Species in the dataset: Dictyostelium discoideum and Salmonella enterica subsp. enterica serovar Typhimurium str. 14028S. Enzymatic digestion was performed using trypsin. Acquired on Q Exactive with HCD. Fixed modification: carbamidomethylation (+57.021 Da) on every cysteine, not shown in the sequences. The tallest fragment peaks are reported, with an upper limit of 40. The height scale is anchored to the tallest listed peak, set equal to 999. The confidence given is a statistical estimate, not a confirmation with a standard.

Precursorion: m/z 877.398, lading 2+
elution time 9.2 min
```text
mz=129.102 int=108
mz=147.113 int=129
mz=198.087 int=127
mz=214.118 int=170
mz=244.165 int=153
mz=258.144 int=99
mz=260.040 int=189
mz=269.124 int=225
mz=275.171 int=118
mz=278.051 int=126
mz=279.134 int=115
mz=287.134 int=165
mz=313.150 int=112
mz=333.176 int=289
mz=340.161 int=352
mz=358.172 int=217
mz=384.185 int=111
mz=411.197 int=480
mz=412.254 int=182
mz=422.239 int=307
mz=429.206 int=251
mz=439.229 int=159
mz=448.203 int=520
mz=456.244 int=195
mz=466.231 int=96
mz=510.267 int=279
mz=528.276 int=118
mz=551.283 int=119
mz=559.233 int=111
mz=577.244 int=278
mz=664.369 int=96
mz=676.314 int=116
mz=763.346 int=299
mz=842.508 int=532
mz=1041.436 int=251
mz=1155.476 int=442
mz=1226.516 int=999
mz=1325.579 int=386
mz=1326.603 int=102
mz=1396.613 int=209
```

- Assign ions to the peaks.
  147.113 y1 +K; 333.176 y3 +GE; 448.203 y4 +D; 577.244 y5 +E; 676.314 y6 +V; 763.346 y7 +S; 1041.436 y9 +YD; 1155.476 y10 +N; 1226.516 y11 +A; 1325.579 y12 +V; 1396.613 y13 +A; 358.172 b5; 429.206 b6 +A; 528.276 b7 +V; 129.102 y1-H2O; 258.144 y2-H2O; 559.233 y5-H2O; 340.161 b5-H2O; 411.197 b6-H2O; 510.267 b7-H2O; 287.134 internal AGGT

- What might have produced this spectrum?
  AAGGTAVANYDSVEDGEK
Estimated probability: 99%

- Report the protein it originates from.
  Peroxisomal multifunctional enzyme A (mfeA, Q9NKW1, Dictyostelium discoideum), residues 62 to 79.

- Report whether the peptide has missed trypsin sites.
  Missed sites: 0.